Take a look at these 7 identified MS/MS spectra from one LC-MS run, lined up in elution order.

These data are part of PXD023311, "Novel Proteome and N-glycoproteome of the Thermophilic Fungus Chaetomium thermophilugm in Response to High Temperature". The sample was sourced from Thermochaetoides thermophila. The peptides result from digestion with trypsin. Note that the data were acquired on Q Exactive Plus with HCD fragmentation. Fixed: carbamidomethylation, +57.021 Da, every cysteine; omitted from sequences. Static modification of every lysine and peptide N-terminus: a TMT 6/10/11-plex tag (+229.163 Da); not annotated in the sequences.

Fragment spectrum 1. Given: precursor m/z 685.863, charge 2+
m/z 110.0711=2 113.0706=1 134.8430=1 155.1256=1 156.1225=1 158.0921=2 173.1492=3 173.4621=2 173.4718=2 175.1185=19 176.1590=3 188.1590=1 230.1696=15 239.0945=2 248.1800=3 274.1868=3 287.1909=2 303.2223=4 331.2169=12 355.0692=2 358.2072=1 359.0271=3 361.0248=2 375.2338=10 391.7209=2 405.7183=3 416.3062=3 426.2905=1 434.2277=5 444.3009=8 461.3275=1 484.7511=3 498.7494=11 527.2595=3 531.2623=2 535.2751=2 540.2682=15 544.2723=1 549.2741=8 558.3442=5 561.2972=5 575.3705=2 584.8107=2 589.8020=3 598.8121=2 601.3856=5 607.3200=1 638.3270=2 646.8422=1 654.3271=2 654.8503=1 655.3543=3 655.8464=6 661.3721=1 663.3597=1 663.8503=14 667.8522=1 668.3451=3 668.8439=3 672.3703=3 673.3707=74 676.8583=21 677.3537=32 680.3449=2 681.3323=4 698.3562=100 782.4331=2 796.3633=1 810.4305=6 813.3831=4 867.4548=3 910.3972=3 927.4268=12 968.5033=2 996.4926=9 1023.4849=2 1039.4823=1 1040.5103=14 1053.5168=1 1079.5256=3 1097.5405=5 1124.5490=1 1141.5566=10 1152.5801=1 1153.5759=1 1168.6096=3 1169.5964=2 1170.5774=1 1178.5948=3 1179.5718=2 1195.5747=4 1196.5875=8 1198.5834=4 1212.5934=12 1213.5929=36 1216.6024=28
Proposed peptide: TINDHGETVR
Est. probability: 99%
Competing matches: none close
Bonds covered: 9 of 9; Protein's organism: Chaetomium thermophilum
Labelled peaks: 110.07 = imm H; 158.09 = y1-NH3; 175.12 = y1; 230.17 = tag ion; 274.19 = y2; 303.22 = a1; 331.22 = b1; 358.21 = y3-NH3; 375.23 = y3; 405.72 = b5²⁺; 416.31 = a2; 426.29 = b2-H2O; 434.23 = b6²⁺; 444.30 = b2; 498.75 = b7²⁺; 540.27 = b8-H2O²⁺; 544.27 = y5-NH3; 549.27 = b8²⁺; 558.34 = b3; 561.30 = y5; 589.80 = b9-H2O²⁺; 598.81 = b9²⁺; 655.35 = b4-H2O; 673.37 = b4; 676.86 = p-H2O²⁺; 677.35 = p-NH3²⁺; 680.34 = y6-H2O; 681.33 = y6-NH3; 698.36 = y6; 782.43 = a5; 796.36 = y7-NH3; 810.43 = b5; 813.38 = y7; 867.45 = b6; 910.40 = y8-NH3; 927.43 = y8; 968.50 = a7; 996.49 = b7; 1023.48 = y9-NH3; 1040.51 = y9; 1079.53 = b8-H2O; 1097.54 = b8; 1178.59 = b9-H2O; 1179.57 = b9-NH3

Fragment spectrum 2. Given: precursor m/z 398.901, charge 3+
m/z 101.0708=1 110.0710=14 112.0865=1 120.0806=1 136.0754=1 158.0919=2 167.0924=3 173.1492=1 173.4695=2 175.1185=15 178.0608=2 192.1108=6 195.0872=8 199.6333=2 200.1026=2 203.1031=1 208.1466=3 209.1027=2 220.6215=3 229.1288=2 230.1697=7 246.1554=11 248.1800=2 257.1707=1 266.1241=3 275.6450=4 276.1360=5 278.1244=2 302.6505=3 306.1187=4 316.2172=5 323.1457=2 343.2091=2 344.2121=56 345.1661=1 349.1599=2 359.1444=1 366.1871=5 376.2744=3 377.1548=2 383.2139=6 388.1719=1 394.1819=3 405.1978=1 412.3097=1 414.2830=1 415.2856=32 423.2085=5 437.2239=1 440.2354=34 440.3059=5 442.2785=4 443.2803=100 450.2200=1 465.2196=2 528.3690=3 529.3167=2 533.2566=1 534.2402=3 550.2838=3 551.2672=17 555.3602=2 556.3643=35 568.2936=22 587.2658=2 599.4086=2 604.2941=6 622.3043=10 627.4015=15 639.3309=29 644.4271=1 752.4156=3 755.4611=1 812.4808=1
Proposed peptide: NVLAQGHAR
Est. probability: 99%
Competing matches: none close
Bonds covered: 8 of 8; Protein's organism: Chaetomium thermophilum
Labelled peaks: 101.07 = imm Q; 110.07 = imm H; 112.09 = imm R-NH3; 158.09 = y1-NH3; 167.09 = int. GH-CO; 175.12 = y1; 192.11 = y3²⁺; 195.09 = int. GH; 200.10 = int. AQ; 209.10 = int. HA; 220.62 = y4²⁺; 229.13 = y2-NH3; 230.17 = tag ion; 246.16 = y2; 266.12 = int. GHA; 276.14 = y5-NH3²⁺; 316.22 = a1; 323.15 = int. QGH; 344.21 = b1; 366.19 = y3-NH3; 383.21 = y3; 394.18 = int. AQGH; 415.29 = a2; 423.21 = y4-NH3; 440.24 = y4; 443.28 = b2; 528.37 = a3; 551.27 = y5-NH3; 556.36 = b3; 568.29 = y5; 599.41 = a4; 622.30 = y6-NH3; 627.40 = b4; 639.33 = y6; 752.42 = y7; 755.46 = b5; 812.48 = b6

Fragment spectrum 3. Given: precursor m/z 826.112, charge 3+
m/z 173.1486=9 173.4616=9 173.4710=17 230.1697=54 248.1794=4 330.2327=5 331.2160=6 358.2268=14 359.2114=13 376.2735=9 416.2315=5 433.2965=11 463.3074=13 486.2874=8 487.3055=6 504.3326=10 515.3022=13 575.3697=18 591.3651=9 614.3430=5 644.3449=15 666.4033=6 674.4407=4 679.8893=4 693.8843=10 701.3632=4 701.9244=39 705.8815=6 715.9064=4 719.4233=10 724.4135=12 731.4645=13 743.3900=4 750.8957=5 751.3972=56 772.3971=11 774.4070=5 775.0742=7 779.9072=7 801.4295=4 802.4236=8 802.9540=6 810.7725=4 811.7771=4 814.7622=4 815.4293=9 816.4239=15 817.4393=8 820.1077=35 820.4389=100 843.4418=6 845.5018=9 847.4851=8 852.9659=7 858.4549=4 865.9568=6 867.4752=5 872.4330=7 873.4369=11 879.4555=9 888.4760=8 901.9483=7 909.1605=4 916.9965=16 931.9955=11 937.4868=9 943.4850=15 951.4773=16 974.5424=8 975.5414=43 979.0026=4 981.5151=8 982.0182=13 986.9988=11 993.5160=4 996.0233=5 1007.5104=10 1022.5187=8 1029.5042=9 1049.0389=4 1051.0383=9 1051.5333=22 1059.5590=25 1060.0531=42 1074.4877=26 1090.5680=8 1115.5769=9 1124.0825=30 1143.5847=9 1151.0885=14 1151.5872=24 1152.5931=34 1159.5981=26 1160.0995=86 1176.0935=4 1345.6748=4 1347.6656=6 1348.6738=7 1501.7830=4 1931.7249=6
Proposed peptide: EGVEGAAGEKDGAQQQSK
Est. probability: 99%
Competing matches: none close
Bonds covered: 16 of 17; Protein's organism: Chaetomium thermophilum
Labelled peaks: 230.17 = tag ion; 331.22 = a1; 359.21 = b1; 376.27 = y1; 416.23 = b2; 463.31 = y2; 487.31 = a3; 515.30 = b3; 591.37 = y3; 644.34 = b4; 693.88 = b10²⁺; 701.36 = b5; 715.91 = y9-NH3²⁺; 719.42 = y4; 724.41 = y9²⁺; 751.40 = b11²⁺; 772.40 = b6; 779.91 = b12²⁺; 815.43 = b13²⁺; 817.44 = y11²⁺; 820.11 = p-H2O³⁺; 820.44 = p-NH3³⁺; 843.44 = b7; 847.49 = y5; 852.97 = y12²⁺; 879.46 = b14²⁺; 888.48 = y13²⁺; 917.00 = y14²⁺; 943.49 = b15²⁺; 975.54 = y7; 981.52 = y15²⁺; 982.02 = y15²⁺ 13C; 1007.51 = b16²⁺; 1029.50 = b9; 1051.04 = b17²⁺; 1051.53 = b17²⁺ 13C; 1059.56 = y17²⁺; 1060.05 = y17²⁺ 13C; 1090.57 = y8; 1501.78 = b11

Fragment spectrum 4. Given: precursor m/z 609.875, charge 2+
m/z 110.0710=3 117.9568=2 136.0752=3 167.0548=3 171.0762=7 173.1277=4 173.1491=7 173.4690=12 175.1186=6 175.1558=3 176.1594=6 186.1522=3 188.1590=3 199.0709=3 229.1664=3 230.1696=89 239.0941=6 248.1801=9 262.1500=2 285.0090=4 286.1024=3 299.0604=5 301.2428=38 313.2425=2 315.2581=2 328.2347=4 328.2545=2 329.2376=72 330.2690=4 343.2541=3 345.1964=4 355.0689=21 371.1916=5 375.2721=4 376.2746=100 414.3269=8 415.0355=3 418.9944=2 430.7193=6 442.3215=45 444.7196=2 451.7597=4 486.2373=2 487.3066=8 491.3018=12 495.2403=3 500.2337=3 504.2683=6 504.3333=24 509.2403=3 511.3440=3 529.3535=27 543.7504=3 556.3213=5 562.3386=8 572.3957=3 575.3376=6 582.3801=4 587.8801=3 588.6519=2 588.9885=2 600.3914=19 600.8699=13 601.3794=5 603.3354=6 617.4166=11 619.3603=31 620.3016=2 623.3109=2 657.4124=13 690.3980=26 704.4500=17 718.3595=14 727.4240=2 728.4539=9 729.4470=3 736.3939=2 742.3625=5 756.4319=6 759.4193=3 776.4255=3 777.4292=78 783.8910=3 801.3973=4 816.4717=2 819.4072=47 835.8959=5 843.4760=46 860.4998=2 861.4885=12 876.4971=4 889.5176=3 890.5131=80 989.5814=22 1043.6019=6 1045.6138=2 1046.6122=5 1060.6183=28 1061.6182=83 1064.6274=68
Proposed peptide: VISAGADK
Est. probability: 99%
Competing matches: none close
Bonds covered: 7 of 7; Protein's organism: Chaetomium thermophilum
Labelled peaks: 230.17 = tag ion; 301.24 = a1; 329.24 = b1; 376.27 = y1; 414.33 = a2; 442.32 = b2; 491.30 = y2; 511.34 = b3-H2O; 529.35 = b3; 562.34 = y3; 572.40 = a4; 582.38 = b4-H2O; 600.39 = b4; 600.87 = p-H2O²⁺; 619.36 = y4; 657.41 = b5; 690.40 = y5; 728.45 = b6; 759.42 = y6-H2O; 777.43 = y6; 843.48 = b7; 890.51 = y7

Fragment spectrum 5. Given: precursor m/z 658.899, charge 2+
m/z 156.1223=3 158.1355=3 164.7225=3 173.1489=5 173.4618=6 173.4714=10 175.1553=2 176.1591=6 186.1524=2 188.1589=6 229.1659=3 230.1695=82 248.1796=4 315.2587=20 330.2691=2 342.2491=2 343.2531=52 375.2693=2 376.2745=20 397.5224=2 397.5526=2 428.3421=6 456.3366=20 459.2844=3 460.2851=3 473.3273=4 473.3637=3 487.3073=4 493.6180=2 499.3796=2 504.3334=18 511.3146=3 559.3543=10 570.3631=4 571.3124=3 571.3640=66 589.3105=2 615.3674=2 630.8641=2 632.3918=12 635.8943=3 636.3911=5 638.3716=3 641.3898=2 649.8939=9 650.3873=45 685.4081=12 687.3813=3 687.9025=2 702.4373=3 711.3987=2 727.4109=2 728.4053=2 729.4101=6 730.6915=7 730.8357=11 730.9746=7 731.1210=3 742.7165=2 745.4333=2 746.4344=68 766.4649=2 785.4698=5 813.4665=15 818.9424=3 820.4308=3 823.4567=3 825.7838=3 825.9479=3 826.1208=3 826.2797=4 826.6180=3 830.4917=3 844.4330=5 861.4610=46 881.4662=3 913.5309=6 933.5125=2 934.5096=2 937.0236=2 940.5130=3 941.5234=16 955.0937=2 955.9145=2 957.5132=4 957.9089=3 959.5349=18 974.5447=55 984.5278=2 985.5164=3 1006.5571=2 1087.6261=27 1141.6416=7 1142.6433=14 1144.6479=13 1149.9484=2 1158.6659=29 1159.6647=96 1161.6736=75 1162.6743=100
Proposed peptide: LIDNQQK
Est. probability: 99%
Competing matches: none close
Bonds covered: 6 of 6; Protein's organism: Chaetomium thermophilum
Labelled peaks: 230.17 = tag ion; 315.26 = a1; 343.25 = b1; 376.27 = y1; 428.34 = a2; 456.34 = b2; 487.31 = y2-NH3; 504.33 = y2; 571.36 = b3; 615.37 = y3-NH3; 632.39 = y3; 649.89 = p-H2O²⁺; 650.39 = p-NH3²⁺; 685.41 = b4; 729.41 = y4-NH3; 746.43 = y4; 785.47 = a5; 813.47 = b5; 844.43 = y5-NH3; 861.46 = y5; 913.53 = a6; 941.52 = b6; 957.51 = y6-NH3; 974.54 = y6

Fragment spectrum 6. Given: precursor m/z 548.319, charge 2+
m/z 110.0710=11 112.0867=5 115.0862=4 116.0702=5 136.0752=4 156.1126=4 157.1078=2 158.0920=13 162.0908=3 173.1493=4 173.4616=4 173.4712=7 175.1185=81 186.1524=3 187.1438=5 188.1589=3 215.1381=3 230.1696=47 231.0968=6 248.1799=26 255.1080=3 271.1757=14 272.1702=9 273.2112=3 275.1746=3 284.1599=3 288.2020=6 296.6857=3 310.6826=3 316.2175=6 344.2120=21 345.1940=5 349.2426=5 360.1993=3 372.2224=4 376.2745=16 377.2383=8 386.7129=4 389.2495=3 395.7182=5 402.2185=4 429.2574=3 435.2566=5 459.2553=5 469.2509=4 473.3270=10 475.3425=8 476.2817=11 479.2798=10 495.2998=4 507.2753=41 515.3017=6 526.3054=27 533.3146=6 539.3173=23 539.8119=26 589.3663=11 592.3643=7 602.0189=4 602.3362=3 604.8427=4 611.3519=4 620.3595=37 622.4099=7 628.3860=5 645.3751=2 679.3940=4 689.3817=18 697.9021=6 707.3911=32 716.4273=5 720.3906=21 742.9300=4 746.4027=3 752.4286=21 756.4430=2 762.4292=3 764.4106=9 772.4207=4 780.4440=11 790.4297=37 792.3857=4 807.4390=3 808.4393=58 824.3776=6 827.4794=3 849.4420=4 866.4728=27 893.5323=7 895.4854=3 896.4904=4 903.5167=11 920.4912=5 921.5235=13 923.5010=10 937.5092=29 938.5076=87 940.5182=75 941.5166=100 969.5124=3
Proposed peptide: NYISTIR
Est. probability: 99%
Competing matches: none close
Bonds covered: 6 of 6; Protein's organism: Chaetomium thermophilum
Labelled peaks: 112.09 = imm R-NH3; 136.08 = imm Y; 157.11 = y1-H2O; 158.09 = y1-NH3; 175.12 = y1; 187.14 = int. TI-CO; 215.14 = int. TI; 230.17 = tag ion; 271.18 = y2-NH3; 288.20 = y2; 316.22 = a1; 344.21 = b1; 372.22 = y3-NH3; 389.25 = y3; 459.26 = y4-NH3; 476.28 = y4; 479.28 = a2; 507.28 = b2; 539.32 = p-H2O²⁺; 539.81 = p-NH3²⁺; 589.37 = y5; 592.36 = a3; 620.36 = b3; 679.39 = a4; 689.38 = b4-H2O; 707.39 = b4; 752.43 = y6; 780.44 = a5; 790.43 = b5-H2O; 808.44 = b5; 893.53 = a6; 903.52 = b6-H2O; 921.52 = b6

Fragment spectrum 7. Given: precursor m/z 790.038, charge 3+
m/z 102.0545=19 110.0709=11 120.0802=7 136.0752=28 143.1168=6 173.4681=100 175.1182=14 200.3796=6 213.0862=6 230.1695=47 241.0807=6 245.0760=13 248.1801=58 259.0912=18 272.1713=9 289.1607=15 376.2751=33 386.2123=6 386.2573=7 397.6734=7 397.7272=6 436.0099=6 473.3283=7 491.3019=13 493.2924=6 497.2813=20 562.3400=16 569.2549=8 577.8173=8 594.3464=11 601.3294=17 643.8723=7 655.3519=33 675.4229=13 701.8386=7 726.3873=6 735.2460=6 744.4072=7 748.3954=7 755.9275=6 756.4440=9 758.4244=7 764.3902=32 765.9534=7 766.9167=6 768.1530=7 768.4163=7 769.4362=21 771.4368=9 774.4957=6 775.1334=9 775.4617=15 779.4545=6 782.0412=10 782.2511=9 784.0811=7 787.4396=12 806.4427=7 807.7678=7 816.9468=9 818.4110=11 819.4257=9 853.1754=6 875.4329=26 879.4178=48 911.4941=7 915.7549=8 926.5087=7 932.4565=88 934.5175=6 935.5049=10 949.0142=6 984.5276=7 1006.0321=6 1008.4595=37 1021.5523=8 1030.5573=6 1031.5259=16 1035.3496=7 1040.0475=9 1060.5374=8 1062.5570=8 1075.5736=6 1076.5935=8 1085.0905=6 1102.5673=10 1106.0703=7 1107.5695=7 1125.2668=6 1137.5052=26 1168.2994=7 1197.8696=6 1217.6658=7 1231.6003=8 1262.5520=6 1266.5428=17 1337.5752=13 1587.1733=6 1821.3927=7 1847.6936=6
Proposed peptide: AGWGYDEEEAVGGYGTPQPR
Est. probability: 99%
Competing matches: none close
Bonds covered: 14 of 19; Protein's organism: Chaetomium thermophilum
Labelled peaks: 102.05 = imm E; 136.08 = imm Y; 175.12 = y1; 230.17 = tag ion; 272.17 = y2; 497.28 = y4; 601.33 = b4; 655.35 = y6; 764.39 = b5; 818.41 = y7; 875.43 = y8; 879.42 = b6; 932.46 = y9; 1008.46 = b7; 1031.53 = y10; 1102.57 = y11; 1137.51 = b8; 1231.60 = y12; 1266.54 = b9; 1337.58 = b10